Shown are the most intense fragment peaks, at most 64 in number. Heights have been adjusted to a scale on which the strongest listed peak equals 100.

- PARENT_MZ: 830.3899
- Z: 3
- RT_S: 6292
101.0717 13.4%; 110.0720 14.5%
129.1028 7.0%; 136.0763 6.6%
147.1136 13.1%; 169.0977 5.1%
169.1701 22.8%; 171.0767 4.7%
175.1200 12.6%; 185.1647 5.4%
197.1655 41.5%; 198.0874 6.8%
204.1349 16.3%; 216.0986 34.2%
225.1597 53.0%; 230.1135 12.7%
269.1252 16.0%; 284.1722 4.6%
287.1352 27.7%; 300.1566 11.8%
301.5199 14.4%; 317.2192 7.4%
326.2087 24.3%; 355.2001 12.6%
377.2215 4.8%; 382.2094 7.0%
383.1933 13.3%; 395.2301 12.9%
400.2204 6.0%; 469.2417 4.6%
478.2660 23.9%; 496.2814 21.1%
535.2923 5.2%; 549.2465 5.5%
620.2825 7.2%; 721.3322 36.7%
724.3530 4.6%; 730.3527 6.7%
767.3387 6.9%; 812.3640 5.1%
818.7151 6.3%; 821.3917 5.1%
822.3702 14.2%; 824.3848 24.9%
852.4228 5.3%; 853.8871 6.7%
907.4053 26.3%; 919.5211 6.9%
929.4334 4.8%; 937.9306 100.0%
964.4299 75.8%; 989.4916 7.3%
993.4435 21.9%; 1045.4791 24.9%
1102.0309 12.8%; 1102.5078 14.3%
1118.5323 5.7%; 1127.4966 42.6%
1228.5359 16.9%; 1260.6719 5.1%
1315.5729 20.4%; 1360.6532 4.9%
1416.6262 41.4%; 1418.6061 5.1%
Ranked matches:
* QSAISQPASGN(+0.98)SFSHHSMVSMLGK (95%)
Share of listed intensity explained: 37%
Protein's organism: Gallus gallus
Order not shown by the fragments: Q1-S2, S5-Q6, P7-A8, S9-N11, F13-H15, H16-V19, S20-M21
Matched peaks: 937.93 -> y18++; 216.10 -> b2; 287.14 -> b3; 824.38 -> p-H2O+++; 1045.48 -> y20++; 993.44 -> y19-NH3++; 204.13 -> y2; 269.13 -> b3-H2O; 110.07 -> immonium H; 101.07 -> a1; 383.19 -> b4-NH3; 147.11 -> y1; 317.22 -> y3; 989.49 -> y9; 129.10 -> y1-H2O; 382.21 -> b4-H2O; 198.09 -> b2-H2O; 853.89 -> y16++; 400.22 -> b4; 535.29 -> y5; 1360.65 -> y12; 469.24 -> b5-H2O; 724.35 -> y13++

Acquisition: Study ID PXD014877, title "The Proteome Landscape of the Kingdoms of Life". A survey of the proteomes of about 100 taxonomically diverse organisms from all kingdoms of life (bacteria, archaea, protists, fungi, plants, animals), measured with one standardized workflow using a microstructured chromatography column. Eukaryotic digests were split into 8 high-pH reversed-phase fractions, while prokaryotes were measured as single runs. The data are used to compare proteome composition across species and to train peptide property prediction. The sample: organism: Gallus gallus; fraction: high-pH fraction 7. Enzyme: trypsin. The measurements used Q Exactive as the mass spectrometer and HCD for fragmentation.